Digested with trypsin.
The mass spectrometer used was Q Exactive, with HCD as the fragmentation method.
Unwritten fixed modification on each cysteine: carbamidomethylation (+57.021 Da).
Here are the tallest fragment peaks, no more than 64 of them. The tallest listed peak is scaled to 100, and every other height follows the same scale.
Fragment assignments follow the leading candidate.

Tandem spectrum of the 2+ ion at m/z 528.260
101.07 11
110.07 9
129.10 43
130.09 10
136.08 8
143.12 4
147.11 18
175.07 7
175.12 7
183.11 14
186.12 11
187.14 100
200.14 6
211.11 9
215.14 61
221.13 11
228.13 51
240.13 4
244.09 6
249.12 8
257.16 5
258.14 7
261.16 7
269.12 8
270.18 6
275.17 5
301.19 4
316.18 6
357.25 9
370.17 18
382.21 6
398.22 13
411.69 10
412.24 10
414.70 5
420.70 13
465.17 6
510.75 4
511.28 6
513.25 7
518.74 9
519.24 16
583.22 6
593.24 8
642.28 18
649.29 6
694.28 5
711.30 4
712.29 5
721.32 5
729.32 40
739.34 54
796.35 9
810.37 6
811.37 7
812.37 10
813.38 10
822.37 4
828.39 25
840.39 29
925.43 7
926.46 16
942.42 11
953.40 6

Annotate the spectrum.
147.11 = y_1 +K, 261.16 = y_2 +N, 398.22 = y_3 +H, 513.25 = y_4 +D, 642.28 = y_5 +E, 729.32 = y_6 +S, 828.39 = y_7 +V, 414.70 = y_7^2, 942.42 = y_8 +N, 228.13 = b_2 +LN, 129.10 = y_1-H2O, 130.09 = y_1-NH3, 711.30 = y_6-H2O, 712.29 = y_6-NH3, 810.37 = y_7-H2O, 811.37 = y_7-NH3, 211.11 = b_2-NH3, 200.14 = a_2, 110.07 = immonium H

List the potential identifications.
LNVSEDHNK, near certain

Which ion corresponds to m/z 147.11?
m/z 147.11 = y_1; the last residue (K), charge 1+.

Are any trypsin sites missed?
No missed cleavages.